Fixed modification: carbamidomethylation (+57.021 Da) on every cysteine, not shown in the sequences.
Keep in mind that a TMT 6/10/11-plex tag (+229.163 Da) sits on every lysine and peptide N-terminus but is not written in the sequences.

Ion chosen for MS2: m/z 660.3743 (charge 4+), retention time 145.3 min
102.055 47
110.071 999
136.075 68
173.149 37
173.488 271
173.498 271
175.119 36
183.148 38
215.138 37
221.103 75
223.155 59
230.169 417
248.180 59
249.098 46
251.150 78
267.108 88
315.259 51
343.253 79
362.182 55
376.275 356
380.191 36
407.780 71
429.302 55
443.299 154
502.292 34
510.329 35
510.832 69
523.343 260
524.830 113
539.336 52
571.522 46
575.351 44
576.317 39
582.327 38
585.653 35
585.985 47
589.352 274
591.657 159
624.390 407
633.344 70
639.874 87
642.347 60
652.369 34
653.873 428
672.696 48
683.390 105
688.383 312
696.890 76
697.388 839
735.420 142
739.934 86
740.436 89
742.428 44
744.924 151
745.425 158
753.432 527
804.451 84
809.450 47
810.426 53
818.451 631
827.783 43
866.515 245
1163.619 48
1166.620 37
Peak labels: y1 +K at 376.275, y2 +F at 523.343, y3 +T at 624.390, y4 +E at 753.432, y5 +L at 866.515, y6^2 +H at 502.292, b1 +L at 343.253, b3^2 +KN at 407.780, b4^2 +A at 443.299, b5^2 +Y at 524.830, b6^2 +E at 589.352, b7^2 +E at 653.873, b8^2 +S at 697.388, b10^2 +LE at 818.451, b11^3 +H at 591.657, y4-H2O at 735.420, b8-H2O^2 at 688.383, b9-H2O^2 at 744.924, b10-H2O^2 at 809.450, a1 at 315.259, int(HL-CO) at 223.155, int(EH-H2O) at 249.098, int(HL) at 251.150, int(EH) at 267.108, int(LEH-H2O) at 362.182, int(LEH) at 380.191, imm. E at 102.055, imm. H at 110.071, imm. Y at 136.075, whole tag at 230.169, b9-H2O^2 iso1 at 745.425
Peptide candidates:
#1 LKNAYEESLEHLETFK 99%
PTMs: only the fixed ones
Calculated mass: 2637.4623 Da
Share of listed intensity explained: 77%
Cleavages seen: 13 of 15

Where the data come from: The sample material stems from Sus scrofa domesticus. Recorded for this sample: strain: Large White; material: myocardial tissue. The digestion used trypsin. Recorded with HCD fragmentation (instrument: Orbitrap Fusion).